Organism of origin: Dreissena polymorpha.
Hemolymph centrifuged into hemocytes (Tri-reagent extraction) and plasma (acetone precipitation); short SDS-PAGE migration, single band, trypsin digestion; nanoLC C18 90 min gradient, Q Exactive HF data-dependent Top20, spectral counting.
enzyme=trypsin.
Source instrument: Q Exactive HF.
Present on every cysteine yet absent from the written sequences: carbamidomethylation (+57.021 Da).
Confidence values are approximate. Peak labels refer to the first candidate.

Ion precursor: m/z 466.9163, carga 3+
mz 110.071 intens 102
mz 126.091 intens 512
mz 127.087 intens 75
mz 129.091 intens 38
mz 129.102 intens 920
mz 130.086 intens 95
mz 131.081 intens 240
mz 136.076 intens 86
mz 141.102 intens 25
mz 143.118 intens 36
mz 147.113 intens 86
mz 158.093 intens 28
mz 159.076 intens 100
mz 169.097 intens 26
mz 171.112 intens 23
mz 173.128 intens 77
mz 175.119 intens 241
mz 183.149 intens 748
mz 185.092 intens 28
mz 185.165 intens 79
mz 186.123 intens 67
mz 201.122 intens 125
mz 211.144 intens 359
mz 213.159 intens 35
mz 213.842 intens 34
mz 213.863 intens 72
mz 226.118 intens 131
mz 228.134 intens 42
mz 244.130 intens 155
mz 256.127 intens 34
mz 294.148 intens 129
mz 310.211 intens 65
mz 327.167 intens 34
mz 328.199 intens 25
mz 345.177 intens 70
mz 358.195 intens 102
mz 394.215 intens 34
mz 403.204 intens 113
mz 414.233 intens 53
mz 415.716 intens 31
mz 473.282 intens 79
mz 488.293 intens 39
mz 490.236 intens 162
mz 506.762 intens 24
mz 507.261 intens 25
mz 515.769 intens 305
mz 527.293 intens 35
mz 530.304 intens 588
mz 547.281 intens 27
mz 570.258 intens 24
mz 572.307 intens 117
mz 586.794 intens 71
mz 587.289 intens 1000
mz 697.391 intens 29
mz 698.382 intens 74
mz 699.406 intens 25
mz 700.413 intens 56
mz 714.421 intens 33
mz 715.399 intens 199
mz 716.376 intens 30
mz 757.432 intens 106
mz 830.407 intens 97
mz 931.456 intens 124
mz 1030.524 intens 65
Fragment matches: y1 +R (175.119), y5 (403.204), y6 +S (490.236), y7 +P (587.289), y7(2+) (294.148), y8(2+) +K (358.195), y9 +D (830.407), y10 +T (931.456), y11 +V (1030.524), y11(2+) (515.769), y12(2+) +I (572.307), b2 +SA (159.076), b3 +P (256.127), y1-17 (158.093), y7-17 (570.258), y11-18(2+) (506.762), b12-17(2+) (547.281), a2 (131.081), a3 (228.134), int PIV (310.211), int TDK-18 (327.167), int TDK (345.177), y11-18(2+) iso1 (507.261)
Ranking: {"SAPIVTDKPSGGGGR": "secure"}
Modifications: none | Calculated monoisotopic mass: 1397.7263 Da | Share of listed intensity explained: 37% | Cleavages seen: 10 of 14 | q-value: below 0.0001 | Protein: WH2 domain-containing protein (DPMN_058840, A0A9D4C2V0) | Species: Dreissena polymorpha